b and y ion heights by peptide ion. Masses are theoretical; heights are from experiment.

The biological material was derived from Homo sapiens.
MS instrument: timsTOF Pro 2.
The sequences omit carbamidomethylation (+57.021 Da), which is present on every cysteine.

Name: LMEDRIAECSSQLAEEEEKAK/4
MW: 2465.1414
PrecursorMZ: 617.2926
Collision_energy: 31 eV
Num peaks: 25
218.1499 25 y2+
346.2449 45 y3+
467.2298 60 y8++
475.2875 31 y4+
523.7719 28 y9++
559.7521 54 b9++
587.8011 73 y10++
603.2681 78 b10++
604.3301 56 y5+
631.3171 37 y11++
645.3025 23 b5+
646.7841 59 b11++
674.8332 57 y12++
733.3727 76 y6+
754.8485 62 y13++
758.3865 21 b6+
767.3554 10 b13++
829.4236 19 b7+
854.8884 55 y15++
862.4153 75 y7+
933.4524 100 y8+
958.4662 19 b8+
1046.5364 38 y9+
1174.5950 14 y10+
1292.5609 47 b11+

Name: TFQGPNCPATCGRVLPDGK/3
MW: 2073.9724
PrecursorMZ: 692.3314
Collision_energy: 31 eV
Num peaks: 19
204.1343 17 y2+
249.1234 29 b2+
377.1819 13 b3+
416.2140 28 y4+
529.2980 25 y5+
551.7873 45 y10++
587.3058 41 y11++
635.8323 100 y12++
645.2991 38 b6+
715.8476 24 y13++
772.8690 33 y14++
805.3298 23 b7+
821.3954 24 y15++
849.9061 44 y16++
913.9354 31 y17++
1102.5674 38 y10+
1173.6045 10 y11+
1270.6572 18 y12+
1544.7308 3 y14+

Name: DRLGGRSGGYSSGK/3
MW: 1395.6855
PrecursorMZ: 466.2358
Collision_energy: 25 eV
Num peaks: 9
272.1353 51 b2+
385.2194 19 b3+
428.7228 62 b9++
510.2545 100 b10++
553.7705 61 b11++
563.2860 62 y12++
597.2865 69 b12++
598.2831 33 y6+
625.7972 68 b13++

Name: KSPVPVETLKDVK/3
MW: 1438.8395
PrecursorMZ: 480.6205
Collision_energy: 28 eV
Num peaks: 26
246.1812 46 y2+
352.2211 44 y6++
361.2082 39 y3+
412.2554 100 b4+
416.7424 39 y7++
466.2766 31 y8++
489.3031 81 y4+
509.3082 68 b5+
514.8030 42 y9++
564.3372 40 y10++
597.8401 44 b11++
602.3872 28 y5+
608.3766 45 b6+
612.8635 32 y11++
647.3743 26 b12++
656.3796 34 y12++
703.4349 32 y6+
737.4192 68 b7+
832.4775 49 y7+
838.4669 19 b8+
931.5459 48 y8+
951.5510 28 b9+
1028.5986 73 y9+
1079.6459 18 b10+
1127.6670 5 y10+
1194.6729 25 b11+

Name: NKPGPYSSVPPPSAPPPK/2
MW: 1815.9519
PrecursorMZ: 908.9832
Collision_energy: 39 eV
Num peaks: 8
438.2711 100 y4+
657.3355 67 b6+
887.4985 47 y9+
930.4680 26 b9+
986.5670 46 y10+
1027.5208 44 b10+
1160.6310 88 y12+
1379.6954 62 b14+

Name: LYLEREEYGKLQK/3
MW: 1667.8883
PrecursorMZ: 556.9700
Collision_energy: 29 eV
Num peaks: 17
277.1547 12 b2+
388.2554 22 y3+
519.2813 29 b4+
573.3719 26 y5+
575.8144 30 y9++
640.3357 39 y10++
641.3273 24 b10++
675.3824 25 b5+
696.8777 100 y11++
697.8694 36 b11++
736.4352 3 y6+
761.8986 28 b12++
778.4094 75 y12++
804.4250 17 b6+
933.4677 13 b7+
994.5204 13 y8+
1096.5310 9 b8+

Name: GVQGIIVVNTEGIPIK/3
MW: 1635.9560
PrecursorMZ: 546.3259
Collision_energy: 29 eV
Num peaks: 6
357.2496 100 y3+
527.3552 28 y5+
656.3978 85 y6+
667.4138 85 b7+
757.4454 94 y7+
871.4883 98 y8+

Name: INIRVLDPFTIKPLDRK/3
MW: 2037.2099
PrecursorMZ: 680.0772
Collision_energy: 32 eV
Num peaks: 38
298.6976 5 b5++
303.2139 6 y2+
314.6925 5 y5++
341.2183 3 b3+
378.7400 9 y6++
412.7531 4 b7++
435.2820 7 y7++
461.2794 14 b8++
485.8058 9 y8++
497.3194 4 b4+
531.3250 6 y4+
534.8137 8 b9++
559.3400 7 y9++
585.3375 13 b10++
596.3879 5 b5+
607.8664 72 y10++
628.3777 100 y5+
641.8795 5 b11++
665.3799 5 y11++
705.9270 4 b12++
709.4719 10 b6+
721.9219 6 y12++
754.4534 5 b13++
756.4727 27 y6+
771.4561 5 y13++
824.4988 94 b7+
868.5089 11 b15++
869.5567 8 y7+
906.0487 3 y15++
921.5516 5 b8+
963.0702 5 y16++
970.6044 11 y8+
1068.6200 6 b9+
1117.6729 2 y9+
1169.6677 10 b10+
1214.7256 1 y10+
1282.7518 9 b11+
1442.8365 3 y12+

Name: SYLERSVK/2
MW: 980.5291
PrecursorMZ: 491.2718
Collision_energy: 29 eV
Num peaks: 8
251.1026 49 b2+
489.3144 64 y4+
618.3569 100 y5+
649.3304 69 b5+
731.4410 96 y6+
736.3624 23 b6+
835.4308 69 b7+
894.5043 52 y7+

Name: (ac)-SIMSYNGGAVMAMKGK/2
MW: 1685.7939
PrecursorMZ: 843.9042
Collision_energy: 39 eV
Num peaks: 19
204.1343 100 y2+
374.1744 90 b3+
461.2065 52 b4+
534.3068 77 y5+
665.3473 37 y6+
764.4157 70 y7+
795.3342 74 b7+
835.4528 35 y8+
852.3557 55 b8+
892.4743 57 y9+
923.3928 92 b9+
949.4958 57 y10+
1022.4612 23 b10+
1063.5387 90 y11+
1153.5016 40 b11+
1224.5388 39 b12+
1226.6021 52 y12+
1313.6340 75 y13+
1444.6746 45 y14+

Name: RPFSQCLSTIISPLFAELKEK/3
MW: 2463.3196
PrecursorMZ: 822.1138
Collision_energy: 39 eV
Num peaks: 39
276.1554 24 y2+
359.2107 40 y6++
388.6790 56 b6++
404.2504 21 y3+
445.2211 33 b7++
488.2616 25 b4+
488.7371 27 b8++
517.3344 24 y4+
537.8134 37 y9++
539.2609 31 b9++
581.3293 48 y10++
595.8030 41 b10++
616.3202 11 b5+
637.8714 42 y11++
646.3770 15 y5+
652.3450 35 b11++
694.4134 46 y12++
695.8610 34 b12++
717.4141 38 y6+
744.3874 21 b13++
744.9373 29 y13++
776.3508 20 b6+
800.9294 24 b14++
864.4825 15 y7+
889.4349 7 b7+
909.9822 20 b16++
974.5035 20 b17++
976.4669 13 b8+
977.5666 27 y8+
1032.5559 55 y18++
1074.6194 100 y9+
1077.5146 35 b9+
1159.6143 36 b20++
1161.6514 18 y10+
1190.5986 18 b10+
1274.7355 12 y11+
1303.6827 19 b11+
1387.8196 17 y12+
1390.7147 22 b12+

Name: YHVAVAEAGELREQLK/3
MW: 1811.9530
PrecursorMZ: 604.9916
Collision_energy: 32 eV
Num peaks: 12
301.1295 70 b2+
385.6952 87 b7++
400.1979 100 b3+
570.3035 33 b5+
622.3357 40 y11++
707.3884 42 y13++
713.3597 60 b13++
756.9227 5 y14++
770.3832 31 b7+
777.3890 60 b14++
1043.5844 28 y9+
1243.6641 36 y11+

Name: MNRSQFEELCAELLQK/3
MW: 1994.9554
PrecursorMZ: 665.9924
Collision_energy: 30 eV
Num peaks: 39
275.1714 13 y2+
351.2133 8 y6++
382.6790 12 b6++
388.2554 20 y3+
402.1918 5 b3+
431.2286 28 y7++
447.2003 16 b7++
487.7706 9 y8++
489.2238 5 b4+
501.3395 29 y4+
511.7216 62 b8++
552.2919 10 y9++
568.2637 20 b9++
616.8132 14 y10++
617.2824 39 b5+
630.3821 40 y5+
648.2790 11 b10++
683.7975 10 b11++
690.3474 16 y11++
701.4192 60 y6+
748.3188 31 b12++
754.3767 12 y12++
764.3508 31 b6+
804.8609 12 b13++
861.4029 11 b14++
861.4499 100 y7+
875.9432 6 y14++
893.3934 17 b7+
925.4322 12 b15++
932.9647 7 y15++
974.5339 37 y8+
1022.4360 45 b8+
1103.5765 21 y9+
1135.5200 17 b9+
1232.6191 7 y10+
1295.5507 1 b10+
1379.6875 7 y11+
1495.6304 4 b12+
1608.7145 4 b13+